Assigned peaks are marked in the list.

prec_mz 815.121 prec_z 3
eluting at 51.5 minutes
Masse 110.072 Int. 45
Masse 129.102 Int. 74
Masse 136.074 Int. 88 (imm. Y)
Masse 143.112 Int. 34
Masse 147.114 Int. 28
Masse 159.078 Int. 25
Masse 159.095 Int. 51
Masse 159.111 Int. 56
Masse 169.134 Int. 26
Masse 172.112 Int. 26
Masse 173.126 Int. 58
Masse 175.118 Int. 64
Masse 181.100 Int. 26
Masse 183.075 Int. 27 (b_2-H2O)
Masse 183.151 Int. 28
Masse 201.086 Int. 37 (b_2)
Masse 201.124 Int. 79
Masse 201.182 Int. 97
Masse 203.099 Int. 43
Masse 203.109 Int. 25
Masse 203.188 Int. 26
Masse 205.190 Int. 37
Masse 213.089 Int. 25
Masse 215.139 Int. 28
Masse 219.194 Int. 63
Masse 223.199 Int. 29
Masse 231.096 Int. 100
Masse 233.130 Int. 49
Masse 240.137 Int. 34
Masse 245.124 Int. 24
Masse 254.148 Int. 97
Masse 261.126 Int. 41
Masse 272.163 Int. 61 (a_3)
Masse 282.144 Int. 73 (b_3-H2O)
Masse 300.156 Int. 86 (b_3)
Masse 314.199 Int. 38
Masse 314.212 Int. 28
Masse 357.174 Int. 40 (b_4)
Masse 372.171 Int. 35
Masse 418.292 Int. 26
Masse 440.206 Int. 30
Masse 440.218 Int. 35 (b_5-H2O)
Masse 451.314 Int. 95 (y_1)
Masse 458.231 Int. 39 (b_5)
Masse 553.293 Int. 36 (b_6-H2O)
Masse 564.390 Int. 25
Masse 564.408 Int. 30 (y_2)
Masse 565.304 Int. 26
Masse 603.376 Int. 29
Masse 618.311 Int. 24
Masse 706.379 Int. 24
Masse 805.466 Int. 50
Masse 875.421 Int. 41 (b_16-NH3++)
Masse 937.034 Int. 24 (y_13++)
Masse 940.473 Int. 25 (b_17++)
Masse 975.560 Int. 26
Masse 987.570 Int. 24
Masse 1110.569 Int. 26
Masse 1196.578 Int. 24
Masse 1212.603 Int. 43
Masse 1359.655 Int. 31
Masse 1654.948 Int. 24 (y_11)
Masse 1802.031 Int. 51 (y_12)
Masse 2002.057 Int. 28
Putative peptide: [Acetyl]-ASVGTLAFDEYGRPFLIIK[iTRAQ8plex]
Assignment confidence: very strong
PTMs: acetylation on the N-terminus and an iTRAQ 8-plex tag on K19
Theoretical neutral mass: 2442.3466 Da
Matched intensity: 30%
Bonds covered: 9 of 18
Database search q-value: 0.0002
Protein: T-complex protein 1 subunit epsilon (CCT5, A0ABI7YZ56)
Residues: 2-20
Organism: Felis catus
Order taken from the database: A1-S2, D9-I17

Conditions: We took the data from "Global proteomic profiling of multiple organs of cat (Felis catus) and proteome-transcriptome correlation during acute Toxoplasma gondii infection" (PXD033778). The sample analysed here came from Felis catus. Conditions of this sample: time: 7 days post-infection. Proteins were digested with trypsin. The mass spectrometer used for acquisition was TripleTOF 5600.